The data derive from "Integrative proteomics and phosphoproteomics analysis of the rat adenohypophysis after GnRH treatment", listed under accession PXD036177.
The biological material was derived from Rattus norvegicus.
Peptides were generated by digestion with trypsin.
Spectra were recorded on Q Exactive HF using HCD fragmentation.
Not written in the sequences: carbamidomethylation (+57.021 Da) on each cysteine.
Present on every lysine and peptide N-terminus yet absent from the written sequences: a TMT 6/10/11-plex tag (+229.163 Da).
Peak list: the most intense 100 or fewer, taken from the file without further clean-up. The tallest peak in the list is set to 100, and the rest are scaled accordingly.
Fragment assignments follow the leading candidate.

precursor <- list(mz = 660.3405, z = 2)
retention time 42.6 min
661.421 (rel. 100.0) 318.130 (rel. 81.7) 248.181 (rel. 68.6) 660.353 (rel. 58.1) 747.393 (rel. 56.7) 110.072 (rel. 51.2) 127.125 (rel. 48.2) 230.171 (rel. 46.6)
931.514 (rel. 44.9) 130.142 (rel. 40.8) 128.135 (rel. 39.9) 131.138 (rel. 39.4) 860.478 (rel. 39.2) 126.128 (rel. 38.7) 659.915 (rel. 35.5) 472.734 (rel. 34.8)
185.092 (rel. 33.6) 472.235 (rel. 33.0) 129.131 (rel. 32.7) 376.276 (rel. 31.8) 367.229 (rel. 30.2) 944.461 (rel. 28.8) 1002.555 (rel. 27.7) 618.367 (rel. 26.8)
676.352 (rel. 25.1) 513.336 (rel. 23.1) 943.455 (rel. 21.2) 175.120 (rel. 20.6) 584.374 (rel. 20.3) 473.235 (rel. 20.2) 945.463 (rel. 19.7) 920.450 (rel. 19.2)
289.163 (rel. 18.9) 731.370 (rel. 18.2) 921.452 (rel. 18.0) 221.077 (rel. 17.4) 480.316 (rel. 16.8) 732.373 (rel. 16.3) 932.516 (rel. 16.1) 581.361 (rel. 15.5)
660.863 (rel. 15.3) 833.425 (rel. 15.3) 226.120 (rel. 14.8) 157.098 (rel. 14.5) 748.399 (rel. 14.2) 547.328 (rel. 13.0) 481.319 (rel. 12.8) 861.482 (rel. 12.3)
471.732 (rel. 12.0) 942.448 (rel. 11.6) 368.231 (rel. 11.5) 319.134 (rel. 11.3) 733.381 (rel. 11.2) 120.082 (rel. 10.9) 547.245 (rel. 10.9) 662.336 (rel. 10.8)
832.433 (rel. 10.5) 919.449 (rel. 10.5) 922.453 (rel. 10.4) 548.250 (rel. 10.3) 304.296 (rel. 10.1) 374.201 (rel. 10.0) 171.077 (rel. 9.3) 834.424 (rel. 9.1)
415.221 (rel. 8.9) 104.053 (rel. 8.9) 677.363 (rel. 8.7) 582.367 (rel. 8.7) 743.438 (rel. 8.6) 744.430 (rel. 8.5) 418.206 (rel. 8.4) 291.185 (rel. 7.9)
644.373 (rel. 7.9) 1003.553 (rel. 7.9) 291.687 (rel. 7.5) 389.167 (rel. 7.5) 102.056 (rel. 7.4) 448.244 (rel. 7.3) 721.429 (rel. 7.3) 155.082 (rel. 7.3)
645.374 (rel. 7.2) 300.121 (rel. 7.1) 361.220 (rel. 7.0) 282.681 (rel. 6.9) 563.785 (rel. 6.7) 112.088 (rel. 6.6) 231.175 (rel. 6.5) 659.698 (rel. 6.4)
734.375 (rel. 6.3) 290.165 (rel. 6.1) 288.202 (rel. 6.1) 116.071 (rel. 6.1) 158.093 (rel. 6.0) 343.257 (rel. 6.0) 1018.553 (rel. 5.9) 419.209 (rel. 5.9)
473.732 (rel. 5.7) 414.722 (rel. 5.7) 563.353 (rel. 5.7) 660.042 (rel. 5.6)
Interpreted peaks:
ion	m/z
y2 +SD	221.08
y3 +P	318.13
y4 +A	389.17
b2 +SM	448.24
b4 +VE	676.35
b5 +A	747.39
b6 +L	860.48
b7 +A	931.51
b8 +A	1002.56
y3-H2O	300.12
imm. E	102.06
imm. M	104.05
tag ion	230.17
reporter	126.13
reporter	127.13
reporter	128.14
reporter	129.13
reporter	130.14
reporter	131.14
tag ion 13C	231.18
y3 13C	319.13
b5 13C	748.40
b6 13C	861.48
b7 13C	932.52
b8 13C	1003.55
Assignment: SMVEALAAPSD (very strong)
Precursor mass error: +1.7 ppm; Intensity explained: 36%; Bond coverage: 7 of 10; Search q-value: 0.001; Observed mass: 1318.666 Da